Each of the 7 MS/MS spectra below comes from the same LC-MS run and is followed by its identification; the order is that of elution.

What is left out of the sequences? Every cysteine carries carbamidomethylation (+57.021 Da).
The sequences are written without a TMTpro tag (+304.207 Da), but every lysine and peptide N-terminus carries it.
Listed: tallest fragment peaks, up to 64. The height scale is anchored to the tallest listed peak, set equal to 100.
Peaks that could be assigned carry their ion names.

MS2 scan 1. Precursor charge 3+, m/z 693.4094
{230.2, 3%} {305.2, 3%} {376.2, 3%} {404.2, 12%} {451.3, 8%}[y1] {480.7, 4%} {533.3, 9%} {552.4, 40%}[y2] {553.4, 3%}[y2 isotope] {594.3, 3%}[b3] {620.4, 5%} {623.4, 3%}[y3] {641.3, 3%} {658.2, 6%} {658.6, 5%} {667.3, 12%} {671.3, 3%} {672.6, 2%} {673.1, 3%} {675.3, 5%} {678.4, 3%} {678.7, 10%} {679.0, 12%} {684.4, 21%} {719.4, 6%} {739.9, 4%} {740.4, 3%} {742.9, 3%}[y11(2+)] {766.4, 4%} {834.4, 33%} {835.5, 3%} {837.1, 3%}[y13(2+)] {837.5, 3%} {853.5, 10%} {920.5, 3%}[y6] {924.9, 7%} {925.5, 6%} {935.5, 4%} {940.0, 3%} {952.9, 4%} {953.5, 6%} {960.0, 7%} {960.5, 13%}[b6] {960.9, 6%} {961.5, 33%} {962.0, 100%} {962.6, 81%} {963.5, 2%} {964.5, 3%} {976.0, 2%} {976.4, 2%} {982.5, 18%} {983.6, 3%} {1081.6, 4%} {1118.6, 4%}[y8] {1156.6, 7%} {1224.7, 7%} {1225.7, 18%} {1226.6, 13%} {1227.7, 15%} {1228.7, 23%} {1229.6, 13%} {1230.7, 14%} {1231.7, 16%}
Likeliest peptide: TSTPLRPTPEAATK
ID confidence: 0.90
Modifications: only the fixed ones | Error: +1.7 ppm | Protein: O-methyltransferase (KY5_6672c, A0A291QIR9) | Taxon: Streptomyces formicae

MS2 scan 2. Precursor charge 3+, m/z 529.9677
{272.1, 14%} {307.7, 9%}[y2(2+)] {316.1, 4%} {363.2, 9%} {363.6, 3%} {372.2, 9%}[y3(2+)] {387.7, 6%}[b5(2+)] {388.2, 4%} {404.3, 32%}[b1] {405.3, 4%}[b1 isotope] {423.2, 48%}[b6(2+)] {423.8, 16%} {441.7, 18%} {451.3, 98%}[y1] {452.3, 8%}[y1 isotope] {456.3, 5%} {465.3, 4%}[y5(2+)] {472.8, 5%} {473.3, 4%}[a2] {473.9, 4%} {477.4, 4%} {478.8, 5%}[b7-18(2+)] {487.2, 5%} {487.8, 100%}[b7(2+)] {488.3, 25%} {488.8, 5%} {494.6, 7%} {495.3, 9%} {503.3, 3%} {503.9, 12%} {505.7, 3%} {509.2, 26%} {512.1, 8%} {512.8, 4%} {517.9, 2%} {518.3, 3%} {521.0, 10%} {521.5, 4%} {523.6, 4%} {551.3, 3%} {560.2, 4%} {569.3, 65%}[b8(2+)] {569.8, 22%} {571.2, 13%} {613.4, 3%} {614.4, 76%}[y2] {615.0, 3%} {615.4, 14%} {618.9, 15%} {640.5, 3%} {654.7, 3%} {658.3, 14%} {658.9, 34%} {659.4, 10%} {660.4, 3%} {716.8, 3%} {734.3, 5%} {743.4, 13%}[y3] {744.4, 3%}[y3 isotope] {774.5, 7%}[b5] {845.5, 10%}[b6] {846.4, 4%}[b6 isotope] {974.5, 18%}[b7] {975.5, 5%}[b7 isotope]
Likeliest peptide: VPSADAEYK
ID confidence: 0.99
Modifications: only the fixed ones | Error: +0.7 ppm | Protein: Peptidase S8/S53 domain-containing protein (KY5_5080, A0A291QEW0) | Taxon: Streptomyces formicae

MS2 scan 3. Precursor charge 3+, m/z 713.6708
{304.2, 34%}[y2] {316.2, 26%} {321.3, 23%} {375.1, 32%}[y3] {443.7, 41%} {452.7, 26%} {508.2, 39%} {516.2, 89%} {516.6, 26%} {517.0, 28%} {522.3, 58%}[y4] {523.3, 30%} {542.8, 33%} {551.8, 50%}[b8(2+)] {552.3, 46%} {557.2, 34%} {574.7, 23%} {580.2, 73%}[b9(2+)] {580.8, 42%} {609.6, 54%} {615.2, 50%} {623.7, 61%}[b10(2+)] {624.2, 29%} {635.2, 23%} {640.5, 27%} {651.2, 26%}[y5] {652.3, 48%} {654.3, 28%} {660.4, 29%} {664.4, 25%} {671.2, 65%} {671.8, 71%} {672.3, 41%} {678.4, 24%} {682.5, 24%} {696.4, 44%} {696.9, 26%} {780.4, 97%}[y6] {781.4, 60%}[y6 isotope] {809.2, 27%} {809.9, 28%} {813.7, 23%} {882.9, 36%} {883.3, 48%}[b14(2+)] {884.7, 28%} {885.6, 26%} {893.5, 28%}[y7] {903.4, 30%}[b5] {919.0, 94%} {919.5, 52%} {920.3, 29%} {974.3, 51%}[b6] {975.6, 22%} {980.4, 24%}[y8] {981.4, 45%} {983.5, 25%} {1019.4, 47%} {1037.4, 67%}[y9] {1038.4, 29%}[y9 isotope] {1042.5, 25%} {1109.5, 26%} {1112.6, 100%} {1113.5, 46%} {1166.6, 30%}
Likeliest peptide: SSCTYAGAGSLEEFAER
ID confidence: 0.99
Modifications: only the fixed ones | Error: -0.2 ppm | Protein: GMP reductase (guaB1, A0A291Q3B7) | Taxon: Streptomyces formicae

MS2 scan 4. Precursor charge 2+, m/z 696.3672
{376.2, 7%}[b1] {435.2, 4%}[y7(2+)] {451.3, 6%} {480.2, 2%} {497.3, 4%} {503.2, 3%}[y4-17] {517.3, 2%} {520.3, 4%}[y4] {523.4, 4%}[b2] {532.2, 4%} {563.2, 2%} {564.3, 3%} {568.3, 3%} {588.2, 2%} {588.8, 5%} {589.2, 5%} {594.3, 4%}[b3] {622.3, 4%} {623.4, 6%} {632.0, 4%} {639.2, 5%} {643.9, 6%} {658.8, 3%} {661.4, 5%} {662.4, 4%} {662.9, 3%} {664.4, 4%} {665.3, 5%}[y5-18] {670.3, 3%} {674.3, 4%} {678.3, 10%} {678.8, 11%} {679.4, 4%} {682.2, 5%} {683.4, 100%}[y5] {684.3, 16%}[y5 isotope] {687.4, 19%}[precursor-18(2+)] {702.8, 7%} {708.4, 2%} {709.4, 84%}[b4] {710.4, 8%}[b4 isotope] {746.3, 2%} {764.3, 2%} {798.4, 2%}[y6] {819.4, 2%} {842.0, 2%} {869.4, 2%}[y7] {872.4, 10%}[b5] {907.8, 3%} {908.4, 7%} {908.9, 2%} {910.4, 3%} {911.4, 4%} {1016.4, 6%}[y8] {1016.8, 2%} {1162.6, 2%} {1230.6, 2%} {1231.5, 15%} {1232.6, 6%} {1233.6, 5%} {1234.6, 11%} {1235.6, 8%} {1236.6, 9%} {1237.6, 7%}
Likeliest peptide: AFADYPFTR
ID confidence: 0.99
Modifications: only the fixed ones | Error: -0.5 ppm | Protein: N-acetyltransferase domain-containing protein (KY5_6924, A0A291QK39) | Taxon: Streptomyces formicae

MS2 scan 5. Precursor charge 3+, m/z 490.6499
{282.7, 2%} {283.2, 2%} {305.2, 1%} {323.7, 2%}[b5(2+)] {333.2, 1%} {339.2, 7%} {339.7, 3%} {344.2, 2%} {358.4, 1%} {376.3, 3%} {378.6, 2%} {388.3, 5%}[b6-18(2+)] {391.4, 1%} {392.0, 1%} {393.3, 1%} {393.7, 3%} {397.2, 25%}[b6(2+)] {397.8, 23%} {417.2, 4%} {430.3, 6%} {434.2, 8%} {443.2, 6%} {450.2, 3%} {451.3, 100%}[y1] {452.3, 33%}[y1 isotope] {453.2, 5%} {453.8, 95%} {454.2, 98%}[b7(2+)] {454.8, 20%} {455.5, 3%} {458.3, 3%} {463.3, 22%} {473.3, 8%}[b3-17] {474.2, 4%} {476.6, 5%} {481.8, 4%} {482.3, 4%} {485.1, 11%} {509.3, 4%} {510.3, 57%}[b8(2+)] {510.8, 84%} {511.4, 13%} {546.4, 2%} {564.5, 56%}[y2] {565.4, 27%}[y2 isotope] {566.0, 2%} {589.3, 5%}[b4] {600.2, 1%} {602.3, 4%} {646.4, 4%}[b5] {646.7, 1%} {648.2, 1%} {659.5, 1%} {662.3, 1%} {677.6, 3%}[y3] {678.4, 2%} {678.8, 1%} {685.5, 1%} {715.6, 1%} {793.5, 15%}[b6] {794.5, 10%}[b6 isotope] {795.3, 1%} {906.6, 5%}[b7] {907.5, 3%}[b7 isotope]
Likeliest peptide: GGAVGFLLK
ID confidence: 0.99
Modifications: only the fixed ones | Error: +1.1 ppm | Protein: DNA-binding response regulator, LuxR family (KY5_7292c, A0A291QKF8) | Taxon: Streptomyces formicae

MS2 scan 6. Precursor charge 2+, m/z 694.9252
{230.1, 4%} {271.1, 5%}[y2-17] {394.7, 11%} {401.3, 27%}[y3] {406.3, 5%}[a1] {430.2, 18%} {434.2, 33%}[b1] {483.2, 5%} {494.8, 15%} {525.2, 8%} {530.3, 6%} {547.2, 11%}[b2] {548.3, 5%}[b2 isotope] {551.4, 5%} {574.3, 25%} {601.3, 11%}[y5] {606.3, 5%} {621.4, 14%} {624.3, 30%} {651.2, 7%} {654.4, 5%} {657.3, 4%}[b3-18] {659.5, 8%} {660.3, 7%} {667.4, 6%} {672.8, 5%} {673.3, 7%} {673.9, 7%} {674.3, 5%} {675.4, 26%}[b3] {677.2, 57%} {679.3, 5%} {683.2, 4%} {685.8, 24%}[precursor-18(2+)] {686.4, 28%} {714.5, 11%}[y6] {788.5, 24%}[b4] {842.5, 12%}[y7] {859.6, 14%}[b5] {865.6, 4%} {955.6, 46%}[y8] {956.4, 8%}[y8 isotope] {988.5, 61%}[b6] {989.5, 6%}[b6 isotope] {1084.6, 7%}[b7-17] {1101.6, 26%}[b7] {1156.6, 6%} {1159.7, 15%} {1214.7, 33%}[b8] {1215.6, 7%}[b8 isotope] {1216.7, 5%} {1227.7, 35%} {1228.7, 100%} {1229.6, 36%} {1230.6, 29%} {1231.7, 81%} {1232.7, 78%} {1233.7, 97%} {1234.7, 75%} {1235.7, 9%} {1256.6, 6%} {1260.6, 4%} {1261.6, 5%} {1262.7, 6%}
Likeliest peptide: ELQIAELLR
ID confidence: 0.99
Modifications: only the fixed ones | Error: -0.1 ppm

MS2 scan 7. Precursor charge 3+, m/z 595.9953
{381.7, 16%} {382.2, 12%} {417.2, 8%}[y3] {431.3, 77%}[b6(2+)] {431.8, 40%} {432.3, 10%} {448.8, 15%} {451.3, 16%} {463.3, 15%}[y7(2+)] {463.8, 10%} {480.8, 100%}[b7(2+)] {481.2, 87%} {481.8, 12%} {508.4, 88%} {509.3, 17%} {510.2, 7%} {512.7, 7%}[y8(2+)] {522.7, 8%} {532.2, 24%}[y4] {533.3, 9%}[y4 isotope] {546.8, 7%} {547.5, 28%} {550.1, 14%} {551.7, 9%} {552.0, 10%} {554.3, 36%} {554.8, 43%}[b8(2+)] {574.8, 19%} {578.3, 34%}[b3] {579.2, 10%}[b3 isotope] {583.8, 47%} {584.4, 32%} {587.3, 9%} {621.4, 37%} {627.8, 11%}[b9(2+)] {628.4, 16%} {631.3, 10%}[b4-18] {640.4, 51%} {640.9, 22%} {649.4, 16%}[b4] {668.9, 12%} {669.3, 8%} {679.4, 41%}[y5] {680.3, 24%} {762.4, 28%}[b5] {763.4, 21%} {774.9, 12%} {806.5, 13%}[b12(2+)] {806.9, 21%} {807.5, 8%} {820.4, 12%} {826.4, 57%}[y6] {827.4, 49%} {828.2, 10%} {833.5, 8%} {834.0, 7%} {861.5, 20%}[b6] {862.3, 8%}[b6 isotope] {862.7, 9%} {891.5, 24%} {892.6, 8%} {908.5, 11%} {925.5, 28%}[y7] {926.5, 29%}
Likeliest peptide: SEGALVVFFDEIR
ID confidence: 0.99
Modifications: only the fixed ones | Error: +0.4 ppm | Protein: Arginine--tRNA ligase (argS, A0A291QCZ5) | Taxon: Streptomyces formicae

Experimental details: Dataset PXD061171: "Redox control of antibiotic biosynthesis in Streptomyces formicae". Origin (species): Streptomyces formicae. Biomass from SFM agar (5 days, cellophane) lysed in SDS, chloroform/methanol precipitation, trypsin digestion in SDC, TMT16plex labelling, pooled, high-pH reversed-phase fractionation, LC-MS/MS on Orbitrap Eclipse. Recorded for this sample: material: whole-cell biomass; medium: SFM agar; time: 5 days growth. Proteins were subjected to digestion with trypsin. MS instrument: Orbitrap Eclipse | fragmentation: CID. MS2 resolution: low (0.5 m/z tolerance).